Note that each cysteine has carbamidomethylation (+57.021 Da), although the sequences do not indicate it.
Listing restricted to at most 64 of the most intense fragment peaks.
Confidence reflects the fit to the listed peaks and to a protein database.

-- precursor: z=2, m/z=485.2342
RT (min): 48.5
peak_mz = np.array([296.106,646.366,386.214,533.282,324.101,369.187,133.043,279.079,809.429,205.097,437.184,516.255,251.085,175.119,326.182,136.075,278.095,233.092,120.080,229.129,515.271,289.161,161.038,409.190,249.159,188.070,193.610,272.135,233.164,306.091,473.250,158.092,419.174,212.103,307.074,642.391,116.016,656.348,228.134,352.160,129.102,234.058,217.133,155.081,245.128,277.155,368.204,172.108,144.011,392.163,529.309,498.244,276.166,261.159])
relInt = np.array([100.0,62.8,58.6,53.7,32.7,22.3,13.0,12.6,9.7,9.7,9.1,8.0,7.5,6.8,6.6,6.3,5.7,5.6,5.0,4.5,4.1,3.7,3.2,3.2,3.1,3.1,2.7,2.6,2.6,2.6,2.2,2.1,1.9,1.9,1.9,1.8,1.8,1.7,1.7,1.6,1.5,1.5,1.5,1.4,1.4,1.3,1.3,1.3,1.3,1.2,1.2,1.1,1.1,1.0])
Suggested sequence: CYIFPGGR
Chance of being right: 99%
Theoretical neutral mass: 968.4538 Da
Precursor error: +0.0 ppm
Share of listed intensity explained: 83%
Observed mass: 968.454 Da
Marked peaks: 120.080 [imm(F)]; 133.043 [a1]; 136.075 [imm(Y)]; 155.081 [int PG]; 158.092 [y1-NH3]; 175.119 [y1]; 193.610 [y4++]; 212.103 [int PGG]; 217.133 [int FP-CO]; 233.164 [int IF-CO]; 245.128 [int FP]; 249.159 [int YI-CO]; 261.159 [int IF]; 272.135 [y3-NH3]; 277.155 [int YI]; 289.161 [y3]; 296.106 [a2]; 306.091 [b2-H2O]; 324.101 [b2]; 368.204 [y4-H2O]; 369.187 [y4-NH3]; 386.214 [y4]; 409.190 [a3]; 419.174 [b3-H2O]; 437.184 [b3]; 516.255 [y5-NH3]; 533.282 [y5]; 646.366 [y6]; 809.429 [y7]

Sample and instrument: Taxonomy: Homo sapiens. The sample: clinical group: histologically normal; time: adult; material: frontal cortex; extract: basic reversed-phase peptide fractionation; method: basic reversed-phase fractionation, LTQ Orbitrap Elite; fraction: 13. Precursor fragmentation: HCD.